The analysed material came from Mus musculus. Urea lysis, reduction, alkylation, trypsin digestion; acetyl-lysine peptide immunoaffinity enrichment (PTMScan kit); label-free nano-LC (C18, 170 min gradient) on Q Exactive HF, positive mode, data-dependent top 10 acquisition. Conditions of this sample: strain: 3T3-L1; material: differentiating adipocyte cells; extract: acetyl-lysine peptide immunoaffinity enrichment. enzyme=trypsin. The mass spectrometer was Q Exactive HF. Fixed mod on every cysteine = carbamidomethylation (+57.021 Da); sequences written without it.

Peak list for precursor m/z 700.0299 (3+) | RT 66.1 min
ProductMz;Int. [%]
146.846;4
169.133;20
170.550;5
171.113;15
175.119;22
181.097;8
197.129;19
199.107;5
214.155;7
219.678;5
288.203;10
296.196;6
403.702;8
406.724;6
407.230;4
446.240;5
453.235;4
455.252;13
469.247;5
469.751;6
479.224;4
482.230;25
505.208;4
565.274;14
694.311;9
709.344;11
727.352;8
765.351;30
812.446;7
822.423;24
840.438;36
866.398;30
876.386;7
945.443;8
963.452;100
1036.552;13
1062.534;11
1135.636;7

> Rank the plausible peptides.
FGK(ac)HGGTIPVVPTAEFQDR, 95%

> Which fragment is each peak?
169.133 PV-CO internal
171.113 PT-CO internal
175.119 y1
181.097 PT-H2O internal
197.129 PV internal
199.107 PT internal
296.196 PVV internal
469.247 b9²⁺
469.751 b9²⁺ M+1
482.230 y8²⁺
565.274 y4
694.311 y5
709.344 b7-H2O
727.352 b7
765.351 y6
812.446 a8
822.423 b8-H2O
840.438 b8
866.398 y7
945.443 y8-H2O
963.452 y8
1036.552 b10
1062.534 y9
1135.636 b11

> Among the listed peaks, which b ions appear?
b7, b8, b9, b10 and b11.

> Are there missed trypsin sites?
No missed sites.